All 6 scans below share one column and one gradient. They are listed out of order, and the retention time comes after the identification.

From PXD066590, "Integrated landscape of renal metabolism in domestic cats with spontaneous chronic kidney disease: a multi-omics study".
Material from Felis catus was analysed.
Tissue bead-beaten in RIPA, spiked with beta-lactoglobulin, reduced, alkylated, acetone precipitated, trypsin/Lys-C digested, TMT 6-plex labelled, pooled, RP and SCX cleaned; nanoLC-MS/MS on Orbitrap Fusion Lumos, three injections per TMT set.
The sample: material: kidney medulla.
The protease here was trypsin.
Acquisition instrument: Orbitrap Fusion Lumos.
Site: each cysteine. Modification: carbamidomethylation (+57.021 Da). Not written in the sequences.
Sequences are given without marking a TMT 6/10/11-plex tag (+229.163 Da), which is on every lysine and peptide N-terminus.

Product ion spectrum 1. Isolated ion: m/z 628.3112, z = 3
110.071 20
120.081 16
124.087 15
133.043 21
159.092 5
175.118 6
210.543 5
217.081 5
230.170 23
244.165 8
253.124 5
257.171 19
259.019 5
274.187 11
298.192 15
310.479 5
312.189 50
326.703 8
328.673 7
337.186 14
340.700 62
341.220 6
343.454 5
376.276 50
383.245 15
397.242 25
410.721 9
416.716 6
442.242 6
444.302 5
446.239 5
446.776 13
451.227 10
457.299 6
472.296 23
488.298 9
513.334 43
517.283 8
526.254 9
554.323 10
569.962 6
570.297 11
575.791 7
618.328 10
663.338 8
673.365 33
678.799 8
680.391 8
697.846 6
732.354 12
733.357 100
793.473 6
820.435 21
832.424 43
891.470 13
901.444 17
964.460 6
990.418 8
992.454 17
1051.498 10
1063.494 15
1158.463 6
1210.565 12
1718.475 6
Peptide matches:
#1 EASTDVCAFCHK, 99%
Matched peaks:
110.071 20 imm. H
120.081 16 imm. F
124.087 15 unknown
133.043 21 imm. C(cam)
159.092 5 unknown
175.118 6 unknown
210.543 5 unknown
217.081 5 int TD
230.170 23 cleaved tag
244.165 8 unknown
253.124 5 unknown
257.171 19 y2^2
259.019 5 unknown
274.187 11 unknown
298.192 15 unknown
310.479 5 unknown
312.189 50 unknown
326.703 8 unknown
328.673 7 y3-NH3^2
337.186 14 y3^2
340.700 62 unknown
341.220 6 unknown
343.454 5 unknown
376.276 50 y1
383.245 15 unknown
397.242 25 unknown
410.721 9 y4^2
416.716 6 unknown
442.242 6 unknown
444.302 5 unknown
446.239 5 y5^2
446.776 13 unknown
451.227 10 unknown
457.299 6 unknown
472.296 23 unknown
488.298 9 unknown
513.334 43 y2
517.283 8 b3
526.254 9 y6^2
554.323 10 unknown
569.962 6 unknown
570.297 11 unknown
575.791 7 y7^2
618.328 10 b4
663.338 8 unknown
673.365 33 y3
678.799 8 unknown
680.391 8 unknown
697.846 6 unknown
732.354 12 unknown
733.357 100 b5
793.473 6 unknown
820.435 21 y4
832.424 43 b6
891.470 13 y5
901.444 17 unknown
964.460 6 a7
990.418 8 unknown
992.454 17 b7
1051.498 10 y6
1063.494 15 b8
1158.463 6 unknown
1210.565 12 b9
1718.475 6 unknown
tR = 33.5 min

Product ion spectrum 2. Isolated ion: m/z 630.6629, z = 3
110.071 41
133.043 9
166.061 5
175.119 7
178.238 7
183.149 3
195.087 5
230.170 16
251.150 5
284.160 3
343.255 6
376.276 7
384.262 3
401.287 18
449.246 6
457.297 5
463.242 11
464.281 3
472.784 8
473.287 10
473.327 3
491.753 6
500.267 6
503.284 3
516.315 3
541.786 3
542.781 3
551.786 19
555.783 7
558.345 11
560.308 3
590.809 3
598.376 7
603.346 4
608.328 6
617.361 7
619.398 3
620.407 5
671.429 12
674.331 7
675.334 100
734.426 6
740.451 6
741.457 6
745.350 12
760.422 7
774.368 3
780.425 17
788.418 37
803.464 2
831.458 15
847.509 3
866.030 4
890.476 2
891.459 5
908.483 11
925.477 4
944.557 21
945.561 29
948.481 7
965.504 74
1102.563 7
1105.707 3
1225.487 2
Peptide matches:
#1 ICGDIHGQYTDLLR, 99%
Matched peaks:
110.071 41 imm. H
133.043 9 imm. C(cam)
166.061 5 unknown
175.119 7 y1
178.238 7 unknown
183.149 3 unknown
195.087 5 int HG
230.170 16 cleaved tag
251.150 5 int IH
284.160 3 unknown
343.255 6 b1
376.276 7 unknown
384.262 3 y3-NH3
401.287 18 y3
449.246 6 unknown
457.297 5 unknown
463.242 11 b6^2
464.281 3 unknown
472.784 8 unknown
473.287 10 unknown
473.327 3 unknown
491.753 6 b7^2
500.267 6 unknown
503.284 3 b2
516.315 3 y4
541.786 3 unknown
542.781 3 y9-H2O^2
551.786 19 y9^2
555.783 7 b8^2
558.345 11 unknown
560.308 3 b3
590.809 3 unknown
598.376 7 unknown
603.346 4 unknown
608.328 6 y10^2
617.361 7 y5
619.398 3 unknown
620.407 5 unknown
671.429 12 unknown
674.331 7 unknown
675.334 100 b4
734.426 6 unknown
740.451 6 unknown
741.457 6 unknown
745.350 12 b11^2
760.422 7 a5
774.368 3 y13^2
780.425 17 y6
788.418 37 b5
803.464 2 unknown
831.458 15 unknown
847.509 3 unknown
866.030 4 unknown
890.476 2 y7-H2O
891.459 5 y7-NH3
908.483 11 y7
925.477 4 b6
944.557 21 unknown
945.561 29 unknown
948.481 7 y8-NH3
965.504 74 y8
1102.563 7 y9
1105.707 3 unknown
1225.487 2 unknown
tR = 90.7 min

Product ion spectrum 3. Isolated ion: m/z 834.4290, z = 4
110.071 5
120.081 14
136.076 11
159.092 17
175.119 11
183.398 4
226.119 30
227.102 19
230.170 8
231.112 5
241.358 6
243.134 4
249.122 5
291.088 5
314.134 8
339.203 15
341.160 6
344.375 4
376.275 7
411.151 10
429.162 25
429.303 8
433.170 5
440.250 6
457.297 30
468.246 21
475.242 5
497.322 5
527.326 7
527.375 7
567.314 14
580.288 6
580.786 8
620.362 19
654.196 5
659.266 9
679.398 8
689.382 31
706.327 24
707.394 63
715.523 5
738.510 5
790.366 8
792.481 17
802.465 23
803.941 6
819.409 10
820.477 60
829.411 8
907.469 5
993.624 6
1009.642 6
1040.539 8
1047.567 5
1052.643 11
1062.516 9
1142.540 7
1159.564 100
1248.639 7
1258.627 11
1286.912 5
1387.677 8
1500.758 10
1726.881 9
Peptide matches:
#1 AGVYSLPESDFTLPQLEVPGWLSSGHYR, 99%
Matched peaks:
110.071 5 imm. H
120.081 14 imm. F
136.076 11 imm. Y
159.092 17 imm. W
175.119 11 y1
183.398 4 unknown
226.119 30 int PQ
227.102 19 int PE
230.170 8 cleaved tag
231.112 5 int FT-H2O
241.358 6 unknown
243.134 4 int LE
249.122 5 int FT
291.088 5 unknown
314.134 8 int PES
339.203 15 int LPQ
341.160 6 int PGW
344.375 4 unknown
376.275 7 unknown
411.151 10 unknown
429.162 25 int PESD
429.303 8 a3
433.170 5 unknown
440.250 6 int TLPQ
457.297 30 b3
468.246 21 int PQLE
475.242 5 y3
497.322 5 unknown
527.326 7 unknown
527.375 7 unknown
567.314 14 int PQLEV
580.288 6 y10^2
580.786 8 y10^2 isotope
620.362 19 b4
654.196 5 unknown
659.266 9 unknown
679.398 8 a5
689.382 31 b5-H2O
706.327 24 y6
707.394 63 b5
715.523 5 unknown
738.510 5 unknown
790.366 8 unknown
792.481 17 a6
802.465 23 b6-H2O
803.941 6 unknown
819.409 10 y7
820.477 60 b6
829.411 8 unknown
907.469 5 unknown
993.624 6 unknown
1009.642 6 unknown
1040.539 8 unknown
1047.567 5 unknown
1052.643 11 unknown
1062.516 9 y9
1142.540 7 y10-NH3
1159.564 100 y10
1248.639 7 b10
1258.627 11 y11
1286.912 5 unknown
1387.677 8 y12
1500.758 10 y13
1726.881 9 unknown
tR = 152.4 min

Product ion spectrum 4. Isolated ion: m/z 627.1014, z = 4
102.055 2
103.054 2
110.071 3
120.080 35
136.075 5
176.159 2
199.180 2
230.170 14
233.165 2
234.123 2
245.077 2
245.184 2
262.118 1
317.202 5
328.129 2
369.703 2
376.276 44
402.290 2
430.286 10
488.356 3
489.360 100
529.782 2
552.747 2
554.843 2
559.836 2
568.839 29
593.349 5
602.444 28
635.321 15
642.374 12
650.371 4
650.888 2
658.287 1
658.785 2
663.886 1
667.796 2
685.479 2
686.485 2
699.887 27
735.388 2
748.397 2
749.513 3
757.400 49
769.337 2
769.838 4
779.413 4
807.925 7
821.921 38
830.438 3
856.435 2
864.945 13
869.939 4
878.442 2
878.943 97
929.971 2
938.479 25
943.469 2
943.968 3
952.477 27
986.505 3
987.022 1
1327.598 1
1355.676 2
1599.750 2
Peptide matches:
#1 SIYGEKFDDENFILK, 99%
Matched peaks:
102.055 2 imm. E
103.054 2 unknown
110.071 3 unknown
120.080 35 imm. F
136.075 5 imm. Y
176.159 2 unknown
199.180 2 unknown
230.170 14 cleaved tag
233.165 2 unknown
234.123 2 int NF-CO
245.077 2 int DE
245.184 2 y2^2
262.118 1 int NF
317.202 5 b1
328.129 2 unknown
369.703 2 unknown
376.276 44 y1
402.290 2 a2
430.286 10 b2
488.356 3 unknown
489.360 100 y2
529.782 2 unknown
552.747 2 unknown
554.843 2 unknown
559.836 2 b6-H2O^2
568.839 29 b6^2
593.349 5 b3
602.444 28 y3
635.321 15 unknown
642.374 12 b7^2
650.371 4 b4
650.888 2 unknown
658.287 1 unknown
658.785 2 unknown
663.886 1 unknown
667.796 2 unknown
685.479 2 unknown
686.485 2 unknown
699.887 27 b8^2
735.388 2 int KFDD
748.397 2 b9-H2O^2
749.513 3 y4
757.400 49 b9^2
769.337 2 unknown
769.838 4 unknown
779.413 4 b5
807.925 7 unknown
821.921 38 b10^2
830.438 3 unknown
856.435 2 unknown
864.945 13 unknown
869.939 4 b11-H2O^2
878.442 2 unknown
878.943 97 b11^2
929.971 2 unknown
938.479 25 unknown
943.469 2 b12-H2O^2
943.968 3 b12-NH3^2
952.477 27 b12^2
986.505 3 unknown
987.022 1 unknown
1327.598 1 unknown
1355.676 2 unknown
1599.750 2 unknown
tR = 127.3 min

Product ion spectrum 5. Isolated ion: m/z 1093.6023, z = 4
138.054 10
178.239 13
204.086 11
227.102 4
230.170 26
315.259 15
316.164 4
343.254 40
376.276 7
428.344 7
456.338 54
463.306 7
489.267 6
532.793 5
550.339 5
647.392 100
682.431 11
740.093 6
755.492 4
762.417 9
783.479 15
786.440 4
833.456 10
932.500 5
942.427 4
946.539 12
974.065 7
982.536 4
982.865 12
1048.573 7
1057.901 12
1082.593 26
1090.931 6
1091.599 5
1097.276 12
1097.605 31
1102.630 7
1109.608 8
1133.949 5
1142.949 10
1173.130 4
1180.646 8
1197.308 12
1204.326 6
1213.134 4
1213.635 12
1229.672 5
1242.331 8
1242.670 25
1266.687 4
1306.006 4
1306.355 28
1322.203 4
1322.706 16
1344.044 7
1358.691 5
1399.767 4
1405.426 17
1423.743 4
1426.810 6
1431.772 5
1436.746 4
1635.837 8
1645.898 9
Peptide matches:
#1 LLPETPSDPFAIWQITDRDYKPQVGVIADPSSK, 99%
Matched peaks:
138.054 10 unknown
178.239 13 unknown
204.086 11 unknown
227.102 4 int PE
230.170 26 cleaved tag
315.259 15 a1
316.164 4 int PFA
343.254 40 b1
376.276 7 y1
428.344 7 a2
456.338 54 b2
463.306 7 y2
489.267 6 unknown
532.793 5 unknown
550.339 5 y3
647.392 100 y4
682.431 11 b4
740.093 6 y16^3
755.492 4 unknown
762.417 9 y5
783.479 15 b5
786.440 4 unknown
833.456 10 y6
932.500 5 unknown
942.427 4 unknown
946.539 12 y7
974.065 7 y14^2
982.536 4 b21^3
982.865 12 b21^3 isotope
1048.573 7 unknown
1057.901 12 unknown
1082.593 26 b8
1090.931 6 unknown
1091.599 5 unknown
1097.276 12 y25^3
1097.605 31 y25^3 isotope
1102.630 7 y9
1109.608 8 b25^3
1133.949 5 unknown
1142.949 10 unknown
1173.130 4 unknown
1180.646 8 unknown
1197.308 12 unknown
1204.326 6 unknown
1213.134 4 b19^2
1213.635 12 unknown
1229.672 5 unknown
1242.331 8 b29^3
1242.670 25 b29^3 isotope
1266.687 4 unknown
1306.006 4 y31^3
1306.355 28 unknown
1322.203 4 unknown
1322.706 16 unknown
1344.044 7 unknown
1358.691 5 unknown
1399.767 4 unknown
1405.426 17 unknown
1423.743 4 unknown
1426.810 6 y12
1431.772 5 unknown
1436.746 4 unknown
1635.837 8 unknown
1645.898 9 unknown
tR = 150.1 min

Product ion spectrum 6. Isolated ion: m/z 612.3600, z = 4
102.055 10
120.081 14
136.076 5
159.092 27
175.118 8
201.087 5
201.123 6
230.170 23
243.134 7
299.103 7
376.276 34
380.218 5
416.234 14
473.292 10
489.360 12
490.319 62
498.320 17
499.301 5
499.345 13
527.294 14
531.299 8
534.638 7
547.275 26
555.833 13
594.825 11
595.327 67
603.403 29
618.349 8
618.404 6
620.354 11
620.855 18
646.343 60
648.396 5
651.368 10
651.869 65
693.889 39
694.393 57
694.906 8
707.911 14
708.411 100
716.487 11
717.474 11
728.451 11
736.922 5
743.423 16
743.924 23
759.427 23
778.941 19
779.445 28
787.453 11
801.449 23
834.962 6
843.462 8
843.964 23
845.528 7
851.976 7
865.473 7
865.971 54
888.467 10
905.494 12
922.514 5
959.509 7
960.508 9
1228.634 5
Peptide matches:
#1 SVDGKEDLIWELLNK, 99%
Matched peaks:
102.055 10 imm. E
120.081 14 unknown
136.076 5 unknown
159.092 27 imm. W
175.118 8 unknown
201.087 5 unknown
201.123 6 unknown
230.170 23 cleaved tag
243.134 7 int EL
299.103 7 unknown
376.276 34 y1
380.218 5 unknown
416.234 14 unknown
473.292 10 b5^2
489.360 12 unknown
490.319 62 y2
498.320 17 unknown
499.301 5 unknown
499.345 13 unknown
527.294 14 unknown
531.299 8 b3
534.638 7 unknown
547.275 26 unknown
555.833 13 unknown
594.825 11 unknown
595.327 67 b7^2
603.403 29 y3
618.349 8 unknown
618.404 6 unknown
620.354 11 unknown
620.855 18 unknown
646.343 60 unknown
648.396 5 unknown
651.368 10 unknown
651.869 65 b8^2
693.889 39 unknown
694.393 57 unknown
694.906 8 unknown
707.911 14 unknown
708.411 100 b9^2
716.487 11 y4
717.474 11 unknown
728.451 11 unknown
736.922 5 unknown
743.423 16 unknown
743.924 23 unknown
759.427 23 unknown
778.941 19 unknown
779.445 28 unknown
787.453 11 unknown
801.449 23 b10^2
834.962 6 unknown
843.462 8 unknown
843.964 23 unknown
845.528 7 y5
851.976 7 unknown
865.473 7 unknown
865.971 54 b11^2
888.467 10 unknown
905.494 12 unknown
922.514 5 b12^2
959.509 7 unknown
960.508 9 unknown
1228.634 5 unknown
Probably mixed in: ADMVIEAVFEDLNVKHR [z=4] - 175.118 y1; 416.234 b2; 547.275 b3; 646.343 b4; 759.427 b5; 888.467 b6; 959.509 b7
tR = 150.6 min